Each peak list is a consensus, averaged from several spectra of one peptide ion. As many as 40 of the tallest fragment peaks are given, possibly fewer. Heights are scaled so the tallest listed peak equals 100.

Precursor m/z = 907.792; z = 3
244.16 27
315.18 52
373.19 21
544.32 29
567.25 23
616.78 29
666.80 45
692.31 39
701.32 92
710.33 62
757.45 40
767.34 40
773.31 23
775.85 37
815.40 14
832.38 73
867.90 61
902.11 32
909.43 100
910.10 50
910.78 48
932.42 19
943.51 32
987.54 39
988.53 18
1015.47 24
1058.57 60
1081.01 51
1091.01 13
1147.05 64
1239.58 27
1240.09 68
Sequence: RPASN(+0.98)MDPYVVTSMIAETTIIWKP
Est. probability: 85%
Modifications: deamidation on N5 | Theoretical neutral mass: 2720.3554 Da | Explained intensity: 67% | Residues the ladder does not order: R1-D7, P8-T12, T19-W22, K23-P24
Peak labels: y2 (244.16) | y6 (757.45) | y8 (987.54) | y9 (1058.57) | b7 (773.31) | b12++ (666.80) | b13++ (710.33) | b14++ (775.85) | b15++ (832.38) | b16++ (867.90) | b17++ (932.42) | b22++ (1239.58) | y20-NH3++ (1147.05) | b13-H2O++ (701.32) | b14-NH3++ (767.34) | b20-H2O++ (1081.01) | p-NH3+++ (902.11) | int(WK) (315.18) | b22++ iso1 (1240.09)

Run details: organism=Zea mays. Fragment ions were generated by CID.